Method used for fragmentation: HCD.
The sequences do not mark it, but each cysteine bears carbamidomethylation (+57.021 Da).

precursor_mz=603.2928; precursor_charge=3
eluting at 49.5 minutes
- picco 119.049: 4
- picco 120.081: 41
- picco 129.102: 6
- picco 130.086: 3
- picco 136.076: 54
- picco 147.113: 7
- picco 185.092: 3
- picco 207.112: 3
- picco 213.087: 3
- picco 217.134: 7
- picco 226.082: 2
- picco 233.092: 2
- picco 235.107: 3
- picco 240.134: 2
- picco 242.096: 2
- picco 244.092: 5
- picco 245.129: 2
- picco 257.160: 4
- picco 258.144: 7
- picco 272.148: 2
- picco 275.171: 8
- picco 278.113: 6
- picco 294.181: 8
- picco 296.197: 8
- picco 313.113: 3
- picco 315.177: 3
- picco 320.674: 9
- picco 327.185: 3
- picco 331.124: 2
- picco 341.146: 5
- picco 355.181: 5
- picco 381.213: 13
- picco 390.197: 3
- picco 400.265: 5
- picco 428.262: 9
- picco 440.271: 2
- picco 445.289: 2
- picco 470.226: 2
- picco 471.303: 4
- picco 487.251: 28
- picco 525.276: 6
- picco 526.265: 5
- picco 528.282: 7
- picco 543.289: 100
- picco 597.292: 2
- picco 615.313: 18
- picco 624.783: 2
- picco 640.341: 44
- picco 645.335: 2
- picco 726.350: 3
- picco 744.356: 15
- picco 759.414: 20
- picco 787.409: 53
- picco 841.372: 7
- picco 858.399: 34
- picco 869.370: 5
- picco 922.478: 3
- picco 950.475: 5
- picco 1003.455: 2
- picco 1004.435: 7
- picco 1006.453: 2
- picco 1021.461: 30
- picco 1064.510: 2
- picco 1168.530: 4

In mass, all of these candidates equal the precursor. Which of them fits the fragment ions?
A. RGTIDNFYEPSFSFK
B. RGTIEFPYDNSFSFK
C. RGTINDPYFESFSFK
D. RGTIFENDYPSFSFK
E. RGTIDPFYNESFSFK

The peptide is RGTIDPFYNESFSFK (E).

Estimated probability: 99%
What each peak is: b5+ 543.289, Imm-Y 136.076, b7+ 787.409, b6+ 640.341, Imm-F 120.081, y7+ 858.399, y8+ 1021.461, a7+ 759.414, y5+ 615.313, y6+ 744.356, y3+ 381.213, b4+ 428.262, b6++ 320.674, y2+ 294.181, internal PF-CO 217.134, y1+ 147.113, y4+ 528.282, y7-NH3+ 841.372, y8-NH3+ 1004.435, y1-H2O+ 129.102, b5-H2O+ 525.276, internal YN 278.113, b8+ 950.475, internal NE 244.092, b5-NH3+ 526.265, a4+ 400.265, y9+ 1168.530, a8+ 922.478, y6-H2O+ 726.350, y1-NH3+ 130.086, internal SF 235.107, internal SF-CO 207.112, internal DP 213.087, b3+ 315.177, internal DP-CO 185.092, internal NES-H2O 313.113, internal PF 245.129, b5++ 272.148, internal NE-H2O 226.082, y8-H2O+ 1003.455, b9+ 1064.510, y10-NH3++ 624.783, internal NES 331.124